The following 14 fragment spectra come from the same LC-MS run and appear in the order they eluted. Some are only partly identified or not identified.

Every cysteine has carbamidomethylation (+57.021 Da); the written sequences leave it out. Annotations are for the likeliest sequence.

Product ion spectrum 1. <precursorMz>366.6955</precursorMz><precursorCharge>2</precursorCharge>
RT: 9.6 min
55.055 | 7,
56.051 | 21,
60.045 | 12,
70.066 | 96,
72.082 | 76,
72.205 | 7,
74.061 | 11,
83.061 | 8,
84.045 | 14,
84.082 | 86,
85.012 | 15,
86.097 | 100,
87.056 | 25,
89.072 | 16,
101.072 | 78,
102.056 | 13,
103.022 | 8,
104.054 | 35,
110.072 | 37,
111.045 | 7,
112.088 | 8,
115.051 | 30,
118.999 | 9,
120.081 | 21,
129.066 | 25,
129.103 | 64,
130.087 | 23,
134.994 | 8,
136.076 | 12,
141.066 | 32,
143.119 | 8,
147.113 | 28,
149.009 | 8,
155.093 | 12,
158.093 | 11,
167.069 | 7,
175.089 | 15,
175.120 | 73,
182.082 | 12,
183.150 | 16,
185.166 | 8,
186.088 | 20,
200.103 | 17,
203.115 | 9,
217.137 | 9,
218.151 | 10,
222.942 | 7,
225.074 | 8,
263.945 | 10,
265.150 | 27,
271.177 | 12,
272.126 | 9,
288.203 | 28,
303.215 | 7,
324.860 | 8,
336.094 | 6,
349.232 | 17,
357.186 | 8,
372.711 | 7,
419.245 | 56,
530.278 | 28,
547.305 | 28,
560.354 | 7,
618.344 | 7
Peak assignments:
m/z 175.120: y1 +R
m/z 288.203: y2 +L
m/z 419.245: y3 +M
m/z 547.305: y4 +Q
m/z 618.344: y5 +A
m/z 115.051: b2 +GG
m/z 186.088: b3 +A
m/z 271.177: y2-NH3
m/z 530.278: y4-NH3
m/z 87.056: a2
m/z 158.093: a3
m/z 84.045: imm. Q-NH3
m/z 86.097: imm. L/I
m/z 101.072: imm. Q
m/z 104.054: imm. M
m/z 112.088: imm. R-NH3
Interpretation: GGAQMLR
Estimated confidence: 85%
Also possible: other, probability 15%
Modified residues: none
Intensity explained: 38%
Protein match: PEGA domain-containing protein (KsCSTR_00820, Q1PV60)
Observed mass: 731.376 Da
Residues the ladder does not order: none

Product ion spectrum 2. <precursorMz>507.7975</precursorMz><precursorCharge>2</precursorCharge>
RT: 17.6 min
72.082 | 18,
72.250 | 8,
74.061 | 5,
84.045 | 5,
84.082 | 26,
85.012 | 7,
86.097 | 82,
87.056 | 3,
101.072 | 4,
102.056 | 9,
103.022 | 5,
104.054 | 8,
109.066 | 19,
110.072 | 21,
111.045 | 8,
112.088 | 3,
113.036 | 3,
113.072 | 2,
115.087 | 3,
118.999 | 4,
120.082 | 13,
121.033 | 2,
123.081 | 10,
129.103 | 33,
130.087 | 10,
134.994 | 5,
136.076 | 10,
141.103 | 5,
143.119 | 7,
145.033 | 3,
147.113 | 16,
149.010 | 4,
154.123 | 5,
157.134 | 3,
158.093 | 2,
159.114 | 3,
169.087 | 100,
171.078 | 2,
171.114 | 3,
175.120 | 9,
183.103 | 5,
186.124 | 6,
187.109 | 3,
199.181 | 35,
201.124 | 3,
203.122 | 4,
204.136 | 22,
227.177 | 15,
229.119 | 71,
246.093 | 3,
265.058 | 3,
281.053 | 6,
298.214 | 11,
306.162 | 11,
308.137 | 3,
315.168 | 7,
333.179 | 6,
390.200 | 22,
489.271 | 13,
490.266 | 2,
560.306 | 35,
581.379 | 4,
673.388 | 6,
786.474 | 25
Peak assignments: nothing assigned
Interpretation: no peptide assigned
Observed mass: 1013.580 Da

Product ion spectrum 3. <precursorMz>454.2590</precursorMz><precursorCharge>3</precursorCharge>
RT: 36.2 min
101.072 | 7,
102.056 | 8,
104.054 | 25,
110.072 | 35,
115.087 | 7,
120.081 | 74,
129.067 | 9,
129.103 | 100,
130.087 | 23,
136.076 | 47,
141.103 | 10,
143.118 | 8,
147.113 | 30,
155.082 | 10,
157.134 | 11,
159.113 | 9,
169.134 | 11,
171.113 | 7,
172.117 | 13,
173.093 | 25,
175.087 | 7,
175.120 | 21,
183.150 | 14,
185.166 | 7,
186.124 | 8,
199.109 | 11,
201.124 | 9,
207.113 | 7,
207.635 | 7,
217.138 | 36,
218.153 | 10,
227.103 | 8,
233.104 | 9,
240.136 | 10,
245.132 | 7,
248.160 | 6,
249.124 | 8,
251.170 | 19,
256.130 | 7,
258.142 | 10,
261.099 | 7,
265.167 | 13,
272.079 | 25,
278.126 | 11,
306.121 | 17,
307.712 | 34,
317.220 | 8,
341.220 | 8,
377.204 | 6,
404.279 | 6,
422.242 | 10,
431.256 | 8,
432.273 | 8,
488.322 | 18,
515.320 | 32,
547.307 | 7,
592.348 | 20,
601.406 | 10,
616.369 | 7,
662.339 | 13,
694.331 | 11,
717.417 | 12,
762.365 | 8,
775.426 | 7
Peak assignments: nothing assigned
Interpretation: unidentified
Observed mass: 1359.755 Da
Some peaks fit a peptide that may have been co-isolated: RKFPLTTPTGLK/3 at m/z 453.61, with y1 147.113, y3 317.220, b3 432.273, y5 515.320, y6 616.369, y7 717.417

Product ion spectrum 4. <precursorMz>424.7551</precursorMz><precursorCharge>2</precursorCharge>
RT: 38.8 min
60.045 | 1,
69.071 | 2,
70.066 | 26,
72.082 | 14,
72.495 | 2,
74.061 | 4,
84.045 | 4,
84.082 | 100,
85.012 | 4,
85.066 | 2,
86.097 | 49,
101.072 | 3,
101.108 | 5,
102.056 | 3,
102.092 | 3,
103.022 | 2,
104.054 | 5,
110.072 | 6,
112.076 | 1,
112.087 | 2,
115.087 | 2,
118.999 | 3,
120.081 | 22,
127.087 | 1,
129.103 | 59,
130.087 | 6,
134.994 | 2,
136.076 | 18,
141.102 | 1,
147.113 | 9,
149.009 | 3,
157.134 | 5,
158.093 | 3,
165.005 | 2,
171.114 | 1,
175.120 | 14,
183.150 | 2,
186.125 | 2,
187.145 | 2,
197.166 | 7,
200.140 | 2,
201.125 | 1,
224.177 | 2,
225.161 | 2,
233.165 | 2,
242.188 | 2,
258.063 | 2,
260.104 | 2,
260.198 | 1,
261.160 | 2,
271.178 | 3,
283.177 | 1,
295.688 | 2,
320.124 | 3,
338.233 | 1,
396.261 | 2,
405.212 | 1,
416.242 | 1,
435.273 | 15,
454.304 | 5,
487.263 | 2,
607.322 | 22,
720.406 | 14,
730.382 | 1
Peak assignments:
m/z 175.120: y1 +R
m/z 435.273: y3 +FL
m/z 607.322: y5 +GD
m/z 720.406: y6 +L
m/z 242.188: b2 +KL
m/z 158.093: y1-NH3
m/z 271.178: y2-NH3
m/z 224.177: b2-H2O
m/z 225.161: b2-NH3
m/z 101.108: a1
m/z 416.242: precursor-NH3(2+)
m/z 320.124: internal GDF
m/z 84.082: imm. K-NH3
m/z 86.097: imm. L/I
m/z 112.087: imm. R-NH3
m/z 120.081: imm. F
Interpretation: KLGDFLR
Estimated confidence: 55%
Also possible: other, probability 45%
Observed mass: 847.496 Da

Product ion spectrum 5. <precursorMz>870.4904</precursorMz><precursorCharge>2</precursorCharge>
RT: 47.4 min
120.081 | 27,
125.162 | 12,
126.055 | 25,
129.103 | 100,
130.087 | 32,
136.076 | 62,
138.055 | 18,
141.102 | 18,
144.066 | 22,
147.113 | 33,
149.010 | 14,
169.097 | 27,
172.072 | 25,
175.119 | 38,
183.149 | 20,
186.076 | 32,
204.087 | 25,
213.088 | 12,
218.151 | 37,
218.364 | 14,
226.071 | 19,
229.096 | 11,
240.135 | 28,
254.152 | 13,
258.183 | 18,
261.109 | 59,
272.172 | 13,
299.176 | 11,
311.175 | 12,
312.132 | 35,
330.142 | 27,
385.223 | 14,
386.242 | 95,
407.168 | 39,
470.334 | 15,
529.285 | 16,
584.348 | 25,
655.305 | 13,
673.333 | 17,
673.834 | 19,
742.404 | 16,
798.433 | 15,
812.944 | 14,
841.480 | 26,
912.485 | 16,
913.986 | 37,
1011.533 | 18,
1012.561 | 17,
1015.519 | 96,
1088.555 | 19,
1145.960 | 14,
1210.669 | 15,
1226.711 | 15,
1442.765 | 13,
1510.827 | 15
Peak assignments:
m/z 147.113: y1 +K
m/z 218.151: y2 +A
m/z 386.242: y4 +PA
m/z 841.480: y9
m/z 1226.711: y13
m/z 172.072: b2 +NG
m/z 229.096: b3 +G
m/z 330.142: b4 +T
m/z 129.103: y1-H2O
m/z 130.087: y1-NH3
m/z 312.132: b4-H2O
m/z 655.305: b8-NH3
m/z 240.135: internal PAA
m/z 254.152: internal GVP
m/z 311.175: internal GGVP
Interpretation: NGGTIAGTVKLEGGVPAAK
Estimated confidence: 99%
Modified residues: none
Intensity explained: 35%
Observed mass: 1738.966 Da
Residues the ladder does not order: N1-G2, I5-A6, G7-K10, L11-V15, P16-A17

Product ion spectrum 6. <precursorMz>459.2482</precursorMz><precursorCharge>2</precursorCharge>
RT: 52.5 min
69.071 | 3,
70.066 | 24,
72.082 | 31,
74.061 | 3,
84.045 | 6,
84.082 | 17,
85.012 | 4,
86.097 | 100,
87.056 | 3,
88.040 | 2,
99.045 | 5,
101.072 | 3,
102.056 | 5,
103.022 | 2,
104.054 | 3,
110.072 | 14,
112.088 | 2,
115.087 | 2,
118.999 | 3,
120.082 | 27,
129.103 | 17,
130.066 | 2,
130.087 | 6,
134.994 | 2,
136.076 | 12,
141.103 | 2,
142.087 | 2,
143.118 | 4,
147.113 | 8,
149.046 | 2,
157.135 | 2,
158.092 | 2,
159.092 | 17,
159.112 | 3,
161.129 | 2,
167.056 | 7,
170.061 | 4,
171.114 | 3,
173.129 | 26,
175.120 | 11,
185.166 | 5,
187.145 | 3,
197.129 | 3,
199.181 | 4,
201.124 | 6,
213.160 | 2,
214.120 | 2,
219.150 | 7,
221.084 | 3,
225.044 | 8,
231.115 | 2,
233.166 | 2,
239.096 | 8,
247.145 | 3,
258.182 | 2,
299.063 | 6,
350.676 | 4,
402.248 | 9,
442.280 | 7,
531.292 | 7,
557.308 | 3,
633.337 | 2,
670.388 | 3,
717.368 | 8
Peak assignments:
m/z 175.120: y1 +R
m/z 402.248: y4 +GGL
m/z 531.292: y5 +E
m/z 717.368: y6 +W
m/z 201.124: b2 +SL
m/z 158.092: y1-NH3
m/z 350.676: y6-NH3(2+)
m/z 173.129: a2
m/z 84.045: imm. E-H2O
m/z 86.097: imm. L/I
m/z 102.056: imm. E
m/z 112.088: imm. R-NH3
m/z 159.092: imm. W
Interpretation: SLWEGGLR
Estimated confidence: 60%
Also possible: other, probability 40%
Observed mass: 916.482 Da

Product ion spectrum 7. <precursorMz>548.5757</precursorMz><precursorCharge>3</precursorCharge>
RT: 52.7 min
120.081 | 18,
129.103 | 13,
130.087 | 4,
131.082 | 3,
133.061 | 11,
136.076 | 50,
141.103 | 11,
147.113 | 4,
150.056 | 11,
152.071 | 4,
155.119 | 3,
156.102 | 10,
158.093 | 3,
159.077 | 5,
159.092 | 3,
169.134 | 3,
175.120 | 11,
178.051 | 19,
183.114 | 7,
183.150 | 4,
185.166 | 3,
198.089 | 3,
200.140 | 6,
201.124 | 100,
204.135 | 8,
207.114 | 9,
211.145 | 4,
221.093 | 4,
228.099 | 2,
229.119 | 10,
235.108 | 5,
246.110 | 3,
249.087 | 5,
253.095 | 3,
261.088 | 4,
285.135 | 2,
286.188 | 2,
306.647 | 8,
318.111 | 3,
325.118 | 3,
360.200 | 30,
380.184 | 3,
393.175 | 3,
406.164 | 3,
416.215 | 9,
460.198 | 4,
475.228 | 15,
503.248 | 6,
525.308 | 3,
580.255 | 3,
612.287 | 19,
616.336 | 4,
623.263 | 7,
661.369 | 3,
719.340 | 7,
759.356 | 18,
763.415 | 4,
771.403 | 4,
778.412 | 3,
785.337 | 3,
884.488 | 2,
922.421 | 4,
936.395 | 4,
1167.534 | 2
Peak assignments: nothing assigned
Interpretation: no peptide assigned
Observed mass: 1642.705 Da

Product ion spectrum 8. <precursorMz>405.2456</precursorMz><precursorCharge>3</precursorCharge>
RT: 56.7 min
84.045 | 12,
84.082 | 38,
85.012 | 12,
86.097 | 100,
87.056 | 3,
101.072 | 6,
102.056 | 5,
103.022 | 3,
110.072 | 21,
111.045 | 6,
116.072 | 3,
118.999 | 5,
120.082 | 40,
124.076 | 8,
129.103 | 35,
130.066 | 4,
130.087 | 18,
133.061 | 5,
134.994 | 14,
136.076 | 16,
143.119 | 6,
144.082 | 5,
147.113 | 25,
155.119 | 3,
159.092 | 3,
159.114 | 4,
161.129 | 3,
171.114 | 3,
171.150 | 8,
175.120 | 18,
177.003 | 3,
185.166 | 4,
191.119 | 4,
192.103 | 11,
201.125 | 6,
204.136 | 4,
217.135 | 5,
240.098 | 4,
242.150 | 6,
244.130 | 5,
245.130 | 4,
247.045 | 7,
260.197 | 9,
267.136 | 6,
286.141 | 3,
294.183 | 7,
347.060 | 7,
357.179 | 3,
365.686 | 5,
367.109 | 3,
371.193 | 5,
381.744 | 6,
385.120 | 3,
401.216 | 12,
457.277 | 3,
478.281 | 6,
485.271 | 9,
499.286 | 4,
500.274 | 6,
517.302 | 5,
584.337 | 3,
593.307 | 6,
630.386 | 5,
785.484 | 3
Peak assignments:
m/z 147.113: y1 +K
m/z 260.197: y2 +L
m/z 517.302: y4 +QE
m/z 630.386: y5 +L
m/z 244.130: b2 +KD
m/z 485.271: b5 +GLA
m/z 584.337: b6 +V
m/z 129.103: y1-H2O
m/z 130.087: y1-NH3
m/z 499.286: y4-H2O
m/z 500.274: y4-NH3
m/z 457.277: a5
m/z 242.150: internal GLA
m/z 286.141: internal DGL
m/z 357.179: internal DGLA
m/z 371.193: internal LQE
m/z 84.045: imm. E-H2O
m/z 84.082: imm. K-NH3
m/z 86.097: imm. L/I
m/z 101.072: imm. Q
m/z 102.056: imm. E
Interpretation: KDGLAVLQELK
Estimated confidence: 90%
Modified residues: none
Intensity explained: 50%
Protein match: histidine kinase (KsCSTR_18970, Q1Q2E8)
Observed mass: 1212.715 Da
Residues the ladder does not order: K1-D2, G3-A5, Q8-E9

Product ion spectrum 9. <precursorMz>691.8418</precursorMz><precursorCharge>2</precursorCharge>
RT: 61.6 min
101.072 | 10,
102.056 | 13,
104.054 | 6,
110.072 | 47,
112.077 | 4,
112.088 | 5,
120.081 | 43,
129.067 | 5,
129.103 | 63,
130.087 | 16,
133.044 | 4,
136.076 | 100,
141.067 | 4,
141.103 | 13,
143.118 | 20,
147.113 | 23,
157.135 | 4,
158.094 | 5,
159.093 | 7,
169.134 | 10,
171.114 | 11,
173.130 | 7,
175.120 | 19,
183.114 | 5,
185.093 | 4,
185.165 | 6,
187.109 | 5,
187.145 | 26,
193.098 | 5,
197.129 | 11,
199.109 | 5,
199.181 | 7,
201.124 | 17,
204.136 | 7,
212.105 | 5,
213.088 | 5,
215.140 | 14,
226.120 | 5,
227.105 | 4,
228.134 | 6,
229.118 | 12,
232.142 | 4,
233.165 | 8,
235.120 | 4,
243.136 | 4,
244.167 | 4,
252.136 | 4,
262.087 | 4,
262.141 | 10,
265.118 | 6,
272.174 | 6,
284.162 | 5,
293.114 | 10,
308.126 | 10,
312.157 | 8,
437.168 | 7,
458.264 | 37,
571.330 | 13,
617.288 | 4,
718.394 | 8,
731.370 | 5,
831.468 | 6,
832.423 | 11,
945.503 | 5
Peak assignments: nothing assigned
Interpretation: no reliable match
Observed mass: 1381.669 Da

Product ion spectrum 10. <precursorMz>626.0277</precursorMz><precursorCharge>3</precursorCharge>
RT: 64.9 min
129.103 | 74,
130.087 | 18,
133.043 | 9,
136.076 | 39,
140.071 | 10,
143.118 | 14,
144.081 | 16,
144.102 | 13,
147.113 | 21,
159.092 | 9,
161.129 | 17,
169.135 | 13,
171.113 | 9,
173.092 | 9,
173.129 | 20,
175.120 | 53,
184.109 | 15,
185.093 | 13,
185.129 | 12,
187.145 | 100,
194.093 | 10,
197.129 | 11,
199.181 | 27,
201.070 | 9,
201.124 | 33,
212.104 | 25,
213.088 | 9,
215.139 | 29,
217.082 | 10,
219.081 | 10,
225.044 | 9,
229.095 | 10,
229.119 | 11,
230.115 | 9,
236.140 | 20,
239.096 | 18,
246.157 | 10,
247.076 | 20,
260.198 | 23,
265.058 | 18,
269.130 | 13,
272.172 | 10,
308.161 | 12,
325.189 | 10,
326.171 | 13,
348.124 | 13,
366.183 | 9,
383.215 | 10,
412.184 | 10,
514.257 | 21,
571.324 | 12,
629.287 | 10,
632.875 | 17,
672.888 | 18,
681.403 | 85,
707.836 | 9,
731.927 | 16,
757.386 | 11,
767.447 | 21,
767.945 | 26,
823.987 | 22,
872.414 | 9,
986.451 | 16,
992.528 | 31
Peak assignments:
m/z 175.120: y1 +R
m/z 632.875: y11(2+)
m/z 681.403: y12(2+) +P
m/z 731.927: y13(2+) +T
m/z 767.447: y14(2+) +A
m/z 823.987: y15(2+) +I
m/z 230.115: b2 +QT
m/z 672.888: y12-NH3(2+)
m/z 212.104: b2-H2O
m/z 213.088: b2-NH3
m/z 325.189: b3-H2O
m/z 326.171: b3-NH3
m/z 767.945: y14(2+) isotope
Interpretation: QTIATPPAPLRDEVVLR
Estimated confidence: 90%
Modified residues: none
Intensity explained: 26%
Observed mass: 1875.061 Da
Residues the ladder does not order: Q1-T2, P7-L16

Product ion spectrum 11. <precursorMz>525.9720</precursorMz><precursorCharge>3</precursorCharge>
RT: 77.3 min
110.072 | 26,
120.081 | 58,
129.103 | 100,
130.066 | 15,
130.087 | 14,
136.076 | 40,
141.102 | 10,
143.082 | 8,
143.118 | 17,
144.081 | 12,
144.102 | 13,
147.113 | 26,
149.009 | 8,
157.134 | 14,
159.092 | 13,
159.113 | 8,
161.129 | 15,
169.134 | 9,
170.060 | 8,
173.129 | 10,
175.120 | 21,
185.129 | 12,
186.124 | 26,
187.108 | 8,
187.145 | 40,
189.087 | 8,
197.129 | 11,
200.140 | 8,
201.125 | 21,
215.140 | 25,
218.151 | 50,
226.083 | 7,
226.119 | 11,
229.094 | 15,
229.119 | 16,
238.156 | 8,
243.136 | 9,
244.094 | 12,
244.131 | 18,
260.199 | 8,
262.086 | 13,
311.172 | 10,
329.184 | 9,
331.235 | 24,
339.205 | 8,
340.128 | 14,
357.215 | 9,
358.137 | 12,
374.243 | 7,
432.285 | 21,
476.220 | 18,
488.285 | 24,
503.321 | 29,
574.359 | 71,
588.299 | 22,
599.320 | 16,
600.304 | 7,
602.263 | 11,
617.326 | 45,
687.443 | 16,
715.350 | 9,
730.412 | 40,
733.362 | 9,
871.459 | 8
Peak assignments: nothing assigned
Interpretation: no reliable match
Observed mass: 1574.894 Da

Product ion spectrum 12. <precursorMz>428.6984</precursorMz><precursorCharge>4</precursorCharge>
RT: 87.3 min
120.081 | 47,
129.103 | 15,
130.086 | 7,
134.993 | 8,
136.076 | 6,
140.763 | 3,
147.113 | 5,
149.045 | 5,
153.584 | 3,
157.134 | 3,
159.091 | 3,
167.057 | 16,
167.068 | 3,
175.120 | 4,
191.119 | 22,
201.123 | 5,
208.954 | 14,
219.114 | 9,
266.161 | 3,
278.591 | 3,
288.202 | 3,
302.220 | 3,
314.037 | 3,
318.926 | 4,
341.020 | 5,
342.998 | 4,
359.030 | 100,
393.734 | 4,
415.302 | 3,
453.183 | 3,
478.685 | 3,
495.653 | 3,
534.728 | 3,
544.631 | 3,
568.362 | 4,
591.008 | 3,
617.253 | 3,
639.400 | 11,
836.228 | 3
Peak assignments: nothing assigned
Interpretation: unknown
Observed mass: 1710.764 Da

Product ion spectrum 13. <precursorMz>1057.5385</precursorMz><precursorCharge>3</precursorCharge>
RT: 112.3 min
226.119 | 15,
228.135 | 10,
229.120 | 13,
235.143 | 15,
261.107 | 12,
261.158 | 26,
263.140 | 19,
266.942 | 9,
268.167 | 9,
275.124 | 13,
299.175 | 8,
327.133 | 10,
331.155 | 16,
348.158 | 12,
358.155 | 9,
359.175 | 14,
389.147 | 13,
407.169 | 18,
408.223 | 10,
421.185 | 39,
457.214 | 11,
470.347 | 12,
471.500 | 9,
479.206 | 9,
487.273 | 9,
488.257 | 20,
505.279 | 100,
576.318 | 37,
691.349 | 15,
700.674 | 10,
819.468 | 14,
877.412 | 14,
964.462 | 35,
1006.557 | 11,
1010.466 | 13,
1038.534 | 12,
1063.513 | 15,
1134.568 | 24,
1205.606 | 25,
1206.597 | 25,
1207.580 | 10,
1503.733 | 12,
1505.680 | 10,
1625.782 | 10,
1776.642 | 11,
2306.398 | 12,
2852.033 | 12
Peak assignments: nothing assigned
Interpretation: none found
Observed mass: 3169.594 Da

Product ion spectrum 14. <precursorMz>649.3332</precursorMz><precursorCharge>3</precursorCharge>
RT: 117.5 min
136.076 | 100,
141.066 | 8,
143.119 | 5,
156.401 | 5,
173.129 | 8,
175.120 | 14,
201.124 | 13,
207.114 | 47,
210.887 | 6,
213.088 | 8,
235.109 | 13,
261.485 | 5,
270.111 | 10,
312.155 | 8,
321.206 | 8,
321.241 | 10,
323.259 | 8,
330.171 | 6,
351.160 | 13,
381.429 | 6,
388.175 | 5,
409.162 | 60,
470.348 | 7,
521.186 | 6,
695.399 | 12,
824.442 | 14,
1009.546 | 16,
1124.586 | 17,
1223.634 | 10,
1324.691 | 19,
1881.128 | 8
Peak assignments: nothing assigned
Interpretation: unknown
Observed mass: 1944.978 Da

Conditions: Species listed for the study: Candidatus Kuenenia stuttgartensis and Candidatus Brocadia sapporoensis. Experimental condition: material: enrichment culture biomass. Peptides were produced with trypsin as the protease. Instrument = Q Exactive; fragmentation = HCD.